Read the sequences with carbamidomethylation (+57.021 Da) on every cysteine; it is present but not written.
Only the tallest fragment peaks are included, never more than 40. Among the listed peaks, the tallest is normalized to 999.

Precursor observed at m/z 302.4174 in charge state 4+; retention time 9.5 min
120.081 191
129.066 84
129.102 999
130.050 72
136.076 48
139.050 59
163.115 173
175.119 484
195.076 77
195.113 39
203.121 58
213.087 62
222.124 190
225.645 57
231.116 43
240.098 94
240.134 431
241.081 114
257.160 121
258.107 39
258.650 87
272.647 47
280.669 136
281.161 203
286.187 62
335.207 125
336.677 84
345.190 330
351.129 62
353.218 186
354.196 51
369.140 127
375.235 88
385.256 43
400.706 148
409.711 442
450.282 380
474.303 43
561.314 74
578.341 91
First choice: EKLEEQFKR 0.99
Elemental formula: C53H87N15O17
Precursor mass error: +0.0 ppm
Share of listed intensity explained: 50%
Bonds covered: 4 of 8
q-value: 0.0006
Organism: Mus musculus
Fragment matches: y1 175.119 | y6-H2O++ 409.711 | b2-H2O 240.134 | y3 450.282 | y5-H2O++ 345.190 | y4-NH3++ 281.161 | immonium F 120.081 | b3-H2O 353.218 | internal-EQ-H2O 240.098 | y4 578.341 | y4-NH3 561.314 | y2-NH3 286.187 | y3++ 225.645 | y5++ 354.196 | internal-EQ 258.107

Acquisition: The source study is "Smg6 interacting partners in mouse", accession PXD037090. The sample comes from Mus musculus. Experimental condition: material: testis lysate; treatment: immunoprecipitation with anti-SMG7. Peptides were produced with trypsin as the protease. Fragmentation by HCD; spectra measured on LTQ Orbitrap Elite.